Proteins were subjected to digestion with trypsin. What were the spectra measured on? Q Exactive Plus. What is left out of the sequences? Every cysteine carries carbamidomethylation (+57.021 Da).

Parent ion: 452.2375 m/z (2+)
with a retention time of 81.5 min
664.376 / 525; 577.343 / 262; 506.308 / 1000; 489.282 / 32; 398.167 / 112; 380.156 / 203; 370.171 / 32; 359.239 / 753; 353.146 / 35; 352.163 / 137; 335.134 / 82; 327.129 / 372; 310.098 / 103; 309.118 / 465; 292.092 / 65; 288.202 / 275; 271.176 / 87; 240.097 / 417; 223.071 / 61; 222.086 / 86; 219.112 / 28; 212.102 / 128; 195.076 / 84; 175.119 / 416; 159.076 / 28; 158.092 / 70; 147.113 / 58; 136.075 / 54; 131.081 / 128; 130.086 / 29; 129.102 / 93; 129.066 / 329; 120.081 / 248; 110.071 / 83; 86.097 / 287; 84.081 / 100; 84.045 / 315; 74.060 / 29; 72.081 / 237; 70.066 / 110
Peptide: [-17.0265]-QQSAFALR
Chance of being right: 99%
Competing matches: none close
Modifications: cyclisation to pyroglutamate on the N-terminus
Elemental formula: C40H62N12O12
Share of listed intensity explained: 80%
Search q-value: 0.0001
Ion assignments: 84.045 a1, 86.097 immonium L/I, 120.081 immonium F, 131.081 int SA-28, 158.092 y1-17, 159.076 int SA, 175.119 y1, 212.102 a2, 219.112 int AF, 222.086 b2-18, 223.071 b2-17, 240.097 b2, 271.176 y2-17, 288.202 y2, 309.118 b3-18, 327.129 b3, 359.239 y3, 370.171 a4, 380.156 b4-18, 398.167 b4, 489.282 y4-17, 506.308 y4, 577.343 y5, 664.376 y6